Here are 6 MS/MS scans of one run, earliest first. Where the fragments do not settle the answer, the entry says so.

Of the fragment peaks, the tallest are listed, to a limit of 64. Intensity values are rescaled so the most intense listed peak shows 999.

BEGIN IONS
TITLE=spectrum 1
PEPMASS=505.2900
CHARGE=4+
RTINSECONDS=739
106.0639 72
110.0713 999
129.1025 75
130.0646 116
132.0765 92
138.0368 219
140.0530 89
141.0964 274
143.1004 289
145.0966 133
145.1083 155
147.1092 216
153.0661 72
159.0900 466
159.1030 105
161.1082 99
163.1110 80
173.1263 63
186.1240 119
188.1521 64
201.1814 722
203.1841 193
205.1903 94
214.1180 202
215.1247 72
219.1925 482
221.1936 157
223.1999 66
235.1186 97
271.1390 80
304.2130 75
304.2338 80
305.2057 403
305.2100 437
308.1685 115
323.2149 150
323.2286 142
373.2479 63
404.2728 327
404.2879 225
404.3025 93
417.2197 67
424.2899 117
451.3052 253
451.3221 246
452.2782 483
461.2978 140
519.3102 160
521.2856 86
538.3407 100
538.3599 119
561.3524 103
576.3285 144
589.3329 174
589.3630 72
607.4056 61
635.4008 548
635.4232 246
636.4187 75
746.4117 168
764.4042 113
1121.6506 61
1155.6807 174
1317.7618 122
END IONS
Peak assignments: y2^2+ = 304.2130; b9^2+ = 576.3285; whole tag = 305.2100
Possible identities:
  [iTRAQ8plex]-ATAAGAFTRMEK[iTRAQ8plex]R, possible, 60%

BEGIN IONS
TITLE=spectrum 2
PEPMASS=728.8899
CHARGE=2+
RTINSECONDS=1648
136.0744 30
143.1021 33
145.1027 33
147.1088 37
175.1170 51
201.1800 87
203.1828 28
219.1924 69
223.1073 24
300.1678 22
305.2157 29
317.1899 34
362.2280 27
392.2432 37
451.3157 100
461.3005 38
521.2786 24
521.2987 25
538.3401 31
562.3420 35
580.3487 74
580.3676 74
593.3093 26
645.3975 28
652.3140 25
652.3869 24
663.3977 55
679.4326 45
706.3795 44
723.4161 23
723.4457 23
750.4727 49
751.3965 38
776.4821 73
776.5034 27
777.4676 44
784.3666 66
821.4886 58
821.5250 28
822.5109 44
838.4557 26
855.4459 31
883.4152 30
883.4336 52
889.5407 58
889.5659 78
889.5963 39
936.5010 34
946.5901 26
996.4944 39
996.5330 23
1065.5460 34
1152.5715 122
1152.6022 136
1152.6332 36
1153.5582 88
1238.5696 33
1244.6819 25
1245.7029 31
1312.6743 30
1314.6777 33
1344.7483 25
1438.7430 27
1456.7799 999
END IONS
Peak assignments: y1 = 175.1170; y3 = 317.1899; y5 = 593.3093; y6 = 706.3795; y8 = 936.5010; y9 = 1065.5460; b1 = 392.2432; b2 = 521.2786; b4 = 751.3965; y3-17 = 300.1678; precursor = 1456.7799
Possible identities:
  [iTRAQ8plex]-SEMVIFEAAR, probable, 90%
Order taken from the database: M3-V4, F6-E7
Probably mixed in: [iTRAQ8plex]-GVTTIIGGGDSVAAVEK[iTRAQ8plex]/3 at m/z 728.09, with y1 = 451.3157; b2 = 461.3005; b4 = 663.3977; b5 = 776.4821; b6 = 889.5659; b7 = 946.5901

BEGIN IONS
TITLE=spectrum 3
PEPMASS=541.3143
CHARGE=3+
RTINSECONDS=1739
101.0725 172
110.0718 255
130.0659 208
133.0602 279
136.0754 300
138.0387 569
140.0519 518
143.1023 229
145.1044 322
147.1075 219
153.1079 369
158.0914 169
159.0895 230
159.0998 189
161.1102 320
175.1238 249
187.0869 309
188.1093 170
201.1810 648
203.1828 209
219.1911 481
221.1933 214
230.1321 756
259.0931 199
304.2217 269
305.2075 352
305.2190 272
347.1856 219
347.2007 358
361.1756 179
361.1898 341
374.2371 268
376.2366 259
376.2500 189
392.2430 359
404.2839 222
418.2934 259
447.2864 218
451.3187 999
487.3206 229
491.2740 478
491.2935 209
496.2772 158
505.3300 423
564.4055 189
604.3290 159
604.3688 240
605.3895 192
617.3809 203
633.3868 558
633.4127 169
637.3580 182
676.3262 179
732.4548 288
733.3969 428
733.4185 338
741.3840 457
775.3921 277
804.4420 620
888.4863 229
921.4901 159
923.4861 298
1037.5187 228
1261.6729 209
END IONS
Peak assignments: y1 = 451.3187; y2 = 564.4055; b2 = 491.2740; b3 = 604.3688; b6 = 921.4901; immonium H = 110.0718
Possible identities:
  [iTRAQ8plex]-GEITESHLK[iTRAQ8plex], probable, 90%
Order taken from the database: G1-E2, T4-S6

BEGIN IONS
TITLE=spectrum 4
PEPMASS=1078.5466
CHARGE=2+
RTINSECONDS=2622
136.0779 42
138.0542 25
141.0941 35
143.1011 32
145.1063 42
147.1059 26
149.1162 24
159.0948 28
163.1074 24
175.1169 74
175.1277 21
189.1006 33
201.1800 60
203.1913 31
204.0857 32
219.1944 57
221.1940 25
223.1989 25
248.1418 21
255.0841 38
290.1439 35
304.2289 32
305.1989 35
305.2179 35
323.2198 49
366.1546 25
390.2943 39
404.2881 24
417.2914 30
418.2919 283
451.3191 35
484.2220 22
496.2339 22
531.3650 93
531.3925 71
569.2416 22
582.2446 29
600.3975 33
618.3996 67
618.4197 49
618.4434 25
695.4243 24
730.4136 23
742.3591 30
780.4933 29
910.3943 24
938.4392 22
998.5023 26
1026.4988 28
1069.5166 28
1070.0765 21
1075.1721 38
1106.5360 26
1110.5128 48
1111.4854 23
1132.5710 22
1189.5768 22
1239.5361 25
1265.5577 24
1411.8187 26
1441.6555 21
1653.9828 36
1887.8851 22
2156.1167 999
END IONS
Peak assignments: y1 = 175.1169; y2 = 290.1439; y4 = 582.2446; y7 = 910.3943; y9 = 1110.5128; y10 = 1239.5361; b1 = 418.2919; b3 = 618.4197; b3-18 = 600.3975; a1 = 390.2943; precursor-18^2+ = 1069.5166; immonium Y = 136.0779
Possible identities:
  [iTRAQ8plex]-LISPAMESLAQEYEDR, confident, 99%
Order taken from the database: I2-S3, P4-M6, S8-L9, A10-E12, Y13-E14

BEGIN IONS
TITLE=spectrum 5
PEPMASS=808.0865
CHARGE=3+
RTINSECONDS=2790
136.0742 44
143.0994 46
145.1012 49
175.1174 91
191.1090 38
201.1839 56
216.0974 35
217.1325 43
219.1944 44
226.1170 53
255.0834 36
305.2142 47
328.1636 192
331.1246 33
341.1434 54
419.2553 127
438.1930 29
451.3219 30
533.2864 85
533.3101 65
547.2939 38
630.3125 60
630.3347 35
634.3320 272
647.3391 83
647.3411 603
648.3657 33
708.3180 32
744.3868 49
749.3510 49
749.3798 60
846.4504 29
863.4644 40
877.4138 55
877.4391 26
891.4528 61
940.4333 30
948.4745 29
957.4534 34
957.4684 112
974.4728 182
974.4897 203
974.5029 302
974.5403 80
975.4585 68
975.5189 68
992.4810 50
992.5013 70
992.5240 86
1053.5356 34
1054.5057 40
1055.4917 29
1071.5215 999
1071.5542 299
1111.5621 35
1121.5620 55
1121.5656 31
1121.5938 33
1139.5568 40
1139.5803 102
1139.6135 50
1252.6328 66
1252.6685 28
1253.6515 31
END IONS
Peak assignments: y1 = 175.1174; y4 = 547.2939; y5 = 634.3320; y6 = 749.3510; y7 = 877.4138; y8 = 974.4728; y9 = 1071.5215; b1 = 419.2553; b2 = 533.2864; b3 = 647.3411; b4 = 744.3868; b5 = 891.4528; b6 = 992.5013; b7 = 1139.5803; b8 = 1252.6685; y8-17 = 957.4534; y9-18 = 1053.5356; y9-17 = 1054.5057; b3-17 = 630.3125; b6-18 = 974.5029; b7-18 = 1121.5656; a5 = 863.4644; internal SQ = 216.0974; internal PQ = 226.1170; internal QDS = 331.1246; internal PQD = 341.1434; internal PPQD = 438.1930
Possible identities:
  [iTRAQ8plex]-NNNPFTFLVPPQDSQMIR, confident, 99%
Order taken from the database: Q15-I17

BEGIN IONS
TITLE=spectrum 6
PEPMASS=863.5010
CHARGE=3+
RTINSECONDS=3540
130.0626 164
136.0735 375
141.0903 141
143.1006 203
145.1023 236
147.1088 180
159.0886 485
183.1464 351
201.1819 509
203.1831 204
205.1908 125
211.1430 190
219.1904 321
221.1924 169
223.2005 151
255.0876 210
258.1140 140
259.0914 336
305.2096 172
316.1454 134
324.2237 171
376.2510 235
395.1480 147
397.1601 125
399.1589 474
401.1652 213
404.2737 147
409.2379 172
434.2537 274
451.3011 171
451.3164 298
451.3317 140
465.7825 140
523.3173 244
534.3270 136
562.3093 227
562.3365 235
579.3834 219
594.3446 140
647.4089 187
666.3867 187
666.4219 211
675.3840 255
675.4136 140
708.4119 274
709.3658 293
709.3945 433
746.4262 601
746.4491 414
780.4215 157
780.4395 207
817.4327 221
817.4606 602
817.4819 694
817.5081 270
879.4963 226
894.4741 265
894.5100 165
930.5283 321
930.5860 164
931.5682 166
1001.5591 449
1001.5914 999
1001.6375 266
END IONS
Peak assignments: y1 = 451.3164; y2 = 579.3834; y3 = 708.4119; y4 = 894.5100; b1 = 434.2537; b2 = 562.3093; b4 = 746.4262; b5 = 817.4819; b7 = 1001.5914; a2 = 534.3270; a3 = 647.4089; whole tag = 305.2096
Possible identities:
  [iTRAQ8plex]-EQLAAIAPILEQLWEQK[iTRAQ8plex], confident, 99%
Organism: Arachis hypogaea
Order taken from the database: L3-A4, I6-A7, P8-L13

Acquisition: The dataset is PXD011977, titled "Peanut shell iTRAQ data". The origin of the sample is Arachis hypogaea. Proteomic identification and quantitation of peanut shells under different treatment conditions. Samples were iTRAQ-labelled, pooled into two multiplexed sets, and each set was separated into high-pH reversed-phase fractions analysed by LC-MS/MS. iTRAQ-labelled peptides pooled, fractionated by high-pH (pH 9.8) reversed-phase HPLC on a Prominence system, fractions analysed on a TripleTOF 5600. Conditions of this sample: run type: fraction series; material: shell; extract: high-pH reversed-phase peptide fraction; itraq channels: mixed treatment conditions. The proteins underwent trypsin digestion. The data come from TripleTOF 5600.